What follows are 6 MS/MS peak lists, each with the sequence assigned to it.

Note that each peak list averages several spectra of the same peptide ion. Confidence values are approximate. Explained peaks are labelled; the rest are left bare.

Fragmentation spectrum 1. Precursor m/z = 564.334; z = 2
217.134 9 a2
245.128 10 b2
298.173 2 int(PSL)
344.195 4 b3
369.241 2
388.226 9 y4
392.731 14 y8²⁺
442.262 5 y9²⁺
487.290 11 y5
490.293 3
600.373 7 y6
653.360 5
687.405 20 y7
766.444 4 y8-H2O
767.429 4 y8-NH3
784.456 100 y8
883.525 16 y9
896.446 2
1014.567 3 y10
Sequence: LMVPSLVAAAR, 99%

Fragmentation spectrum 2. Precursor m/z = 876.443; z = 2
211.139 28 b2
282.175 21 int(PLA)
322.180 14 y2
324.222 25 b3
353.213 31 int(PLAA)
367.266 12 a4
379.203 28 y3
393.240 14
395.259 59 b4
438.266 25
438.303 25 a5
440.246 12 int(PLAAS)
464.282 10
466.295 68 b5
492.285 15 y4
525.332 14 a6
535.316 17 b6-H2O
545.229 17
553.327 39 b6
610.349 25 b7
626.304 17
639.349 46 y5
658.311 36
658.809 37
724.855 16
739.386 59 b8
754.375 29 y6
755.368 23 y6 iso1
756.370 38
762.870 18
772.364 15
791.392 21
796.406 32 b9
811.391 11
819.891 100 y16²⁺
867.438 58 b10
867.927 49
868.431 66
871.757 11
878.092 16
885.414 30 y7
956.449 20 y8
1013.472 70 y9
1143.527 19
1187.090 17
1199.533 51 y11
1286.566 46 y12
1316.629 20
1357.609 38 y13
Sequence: LPLAASGEGAMDFIGFR, 99%

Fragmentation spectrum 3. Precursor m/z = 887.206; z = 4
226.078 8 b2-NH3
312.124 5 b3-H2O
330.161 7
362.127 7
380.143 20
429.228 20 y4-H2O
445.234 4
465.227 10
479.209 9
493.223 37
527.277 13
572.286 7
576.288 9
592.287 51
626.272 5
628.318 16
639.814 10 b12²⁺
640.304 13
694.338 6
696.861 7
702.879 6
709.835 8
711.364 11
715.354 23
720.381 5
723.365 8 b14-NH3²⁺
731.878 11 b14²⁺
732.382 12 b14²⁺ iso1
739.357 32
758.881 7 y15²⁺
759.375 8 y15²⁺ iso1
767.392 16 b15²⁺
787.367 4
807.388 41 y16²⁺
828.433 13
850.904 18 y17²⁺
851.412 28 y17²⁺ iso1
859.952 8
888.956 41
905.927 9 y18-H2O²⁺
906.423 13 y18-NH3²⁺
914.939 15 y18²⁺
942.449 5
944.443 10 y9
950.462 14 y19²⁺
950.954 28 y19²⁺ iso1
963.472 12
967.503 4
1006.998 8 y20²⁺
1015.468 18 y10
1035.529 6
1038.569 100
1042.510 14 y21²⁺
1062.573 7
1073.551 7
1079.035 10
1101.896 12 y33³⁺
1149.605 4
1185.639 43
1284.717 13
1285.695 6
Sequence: NQSLTVQAHEGLIAALAQSPVTGMIASASHDNSVK, 90%

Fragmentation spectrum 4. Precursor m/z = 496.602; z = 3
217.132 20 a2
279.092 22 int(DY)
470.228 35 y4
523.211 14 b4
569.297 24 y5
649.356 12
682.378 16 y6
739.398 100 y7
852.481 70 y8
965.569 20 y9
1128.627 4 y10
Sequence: MIDYLLGLVHEGK, 99%

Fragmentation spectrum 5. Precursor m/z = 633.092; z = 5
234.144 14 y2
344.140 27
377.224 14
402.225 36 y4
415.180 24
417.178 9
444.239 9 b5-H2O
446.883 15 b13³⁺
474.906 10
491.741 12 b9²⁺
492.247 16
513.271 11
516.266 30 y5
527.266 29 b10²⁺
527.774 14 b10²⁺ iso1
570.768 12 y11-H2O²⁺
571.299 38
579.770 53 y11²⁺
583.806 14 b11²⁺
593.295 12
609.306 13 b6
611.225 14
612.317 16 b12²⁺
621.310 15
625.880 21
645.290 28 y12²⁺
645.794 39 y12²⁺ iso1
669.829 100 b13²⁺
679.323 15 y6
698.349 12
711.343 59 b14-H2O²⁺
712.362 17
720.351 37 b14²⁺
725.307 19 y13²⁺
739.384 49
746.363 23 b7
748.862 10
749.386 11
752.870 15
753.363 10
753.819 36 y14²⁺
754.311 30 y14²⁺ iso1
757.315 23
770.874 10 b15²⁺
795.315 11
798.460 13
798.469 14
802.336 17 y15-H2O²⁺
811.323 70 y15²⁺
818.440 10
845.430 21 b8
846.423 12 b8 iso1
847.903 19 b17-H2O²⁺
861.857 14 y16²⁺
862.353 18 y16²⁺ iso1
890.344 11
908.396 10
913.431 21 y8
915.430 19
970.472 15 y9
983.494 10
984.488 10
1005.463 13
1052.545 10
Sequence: PGLHGFHVHALGDTTN(+0.98)GC(+57.02)MSTGPHYNPASK, 99%

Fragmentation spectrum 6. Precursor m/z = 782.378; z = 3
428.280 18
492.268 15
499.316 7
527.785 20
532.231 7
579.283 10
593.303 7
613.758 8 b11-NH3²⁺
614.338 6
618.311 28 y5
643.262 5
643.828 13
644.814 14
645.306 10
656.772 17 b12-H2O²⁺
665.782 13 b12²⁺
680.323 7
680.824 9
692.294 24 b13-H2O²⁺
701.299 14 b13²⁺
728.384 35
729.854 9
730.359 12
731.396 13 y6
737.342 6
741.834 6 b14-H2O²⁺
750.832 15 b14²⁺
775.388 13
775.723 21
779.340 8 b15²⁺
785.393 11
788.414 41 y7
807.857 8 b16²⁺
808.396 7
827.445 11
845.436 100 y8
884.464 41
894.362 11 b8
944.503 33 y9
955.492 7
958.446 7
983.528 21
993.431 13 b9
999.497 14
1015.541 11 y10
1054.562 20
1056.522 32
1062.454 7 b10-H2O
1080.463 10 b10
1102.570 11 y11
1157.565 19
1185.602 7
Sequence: MLHEDPGNVSYSAVGGLSDQIR, 90%

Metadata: The sample was obtained from Zea mays. Acquired with CID fragmentation.